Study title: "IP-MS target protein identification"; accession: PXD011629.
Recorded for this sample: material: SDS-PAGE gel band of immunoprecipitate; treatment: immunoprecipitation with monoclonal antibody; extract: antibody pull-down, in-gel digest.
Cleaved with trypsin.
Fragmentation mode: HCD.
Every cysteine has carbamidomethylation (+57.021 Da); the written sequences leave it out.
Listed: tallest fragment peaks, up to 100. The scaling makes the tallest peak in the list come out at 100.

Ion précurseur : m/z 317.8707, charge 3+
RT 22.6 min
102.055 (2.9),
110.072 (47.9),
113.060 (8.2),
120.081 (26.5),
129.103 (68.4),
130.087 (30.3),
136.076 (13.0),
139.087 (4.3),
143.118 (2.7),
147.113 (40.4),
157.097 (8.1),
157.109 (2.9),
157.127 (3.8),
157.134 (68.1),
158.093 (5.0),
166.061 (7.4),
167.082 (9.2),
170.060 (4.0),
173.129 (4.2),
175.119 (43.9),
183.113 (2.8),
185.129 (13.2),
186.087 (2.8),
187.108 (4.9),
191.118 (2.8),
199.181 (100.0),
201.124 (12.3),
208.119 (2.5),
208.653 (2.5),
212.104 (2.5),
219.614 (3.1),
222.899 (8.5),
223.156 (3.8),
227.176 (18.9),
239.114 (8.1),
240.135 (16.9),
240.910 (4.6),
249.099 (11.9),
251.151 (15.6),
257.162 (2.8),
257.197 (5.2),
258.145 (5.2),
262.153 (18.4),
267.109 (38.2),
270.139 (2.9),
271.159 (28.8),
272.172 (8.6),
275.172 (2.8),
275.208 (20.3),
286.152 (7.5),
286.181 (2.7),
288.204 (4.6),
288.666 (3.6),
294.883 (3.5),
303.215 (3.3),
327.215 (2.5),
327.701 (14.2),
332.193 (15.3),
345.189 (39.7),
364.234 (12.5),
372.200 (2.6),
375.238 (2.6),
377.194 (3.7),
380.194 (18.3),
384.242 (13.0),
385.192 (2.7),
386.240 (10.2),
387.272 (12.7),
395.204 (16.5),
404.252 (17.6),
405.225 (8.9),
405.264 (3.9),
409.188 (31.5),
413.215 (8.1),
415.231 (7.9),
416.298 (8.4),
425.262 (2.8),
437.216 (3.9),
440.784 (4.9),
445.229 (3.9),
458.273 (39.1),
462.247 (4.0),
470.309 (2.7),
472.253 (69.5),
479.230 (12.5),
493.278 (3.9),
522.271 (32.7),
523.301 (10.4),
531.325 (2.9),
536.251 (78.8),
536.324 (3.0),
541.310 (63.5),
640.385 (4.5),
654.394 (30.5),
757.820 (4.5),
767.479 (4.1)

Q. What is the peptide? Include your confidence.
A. ALLIHEKK
ID confidence: 0.99

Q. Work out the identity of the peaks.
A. y1+ +K (147.113); y2+ +K (275.208); y3+ +E (404.252); y4+ +H (541.310); y4++ (271.159); y5+ +I (654.394); y5++ (327.701); y6+ +L (767.479); y6++ (384.242); y7++ +L (440.784); b2+ +AL (185.129); y1-H2O+ (129.103); y1-NH3+ (130.087); y2-H2O+ (257.197); y3-H2O+ (386.240); y4-H2O+ (523.301); y4-H2O++ (262.153); y6-H2O++ (375.238); a2+ (157.134); internal-LIH (364.234); internal-HEK-H2O (377.194); internal-IHE (380.194); internal-HEK (395.204); internal-LIHE (493.278); immonium E (102.055); immonium H (110.072)

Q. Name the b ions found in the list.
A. b2.

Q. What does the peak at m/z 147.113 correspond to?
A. That peak, m/z 147.113, is y1+: the last residue (K), charge 1+.